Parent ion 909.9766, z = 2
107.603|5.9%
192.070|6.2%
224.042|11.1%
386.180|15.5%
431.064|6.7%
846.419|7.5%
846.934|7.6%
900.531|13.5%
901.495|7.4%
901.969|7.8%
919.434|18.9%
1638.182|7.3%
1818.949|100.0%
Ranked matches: {"NRDFALSDQIRDQLK": 0.60, "none of these": 0.40}
Measured neutral mass: 1817.939 Da
Annotated peaks:
y7: 900.531
b3: 386.180
b8: 919.434
precursor: 1818.949

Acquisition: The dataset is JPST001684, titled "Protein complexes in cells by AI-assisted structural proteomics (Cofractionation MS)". The biological material was derived from Bacillus subtilis subsp. subtilis str. 168. Sample conditions: strain: 168. The proteins underwent trypsin digestion. Acquisition instrument: Q Exactive.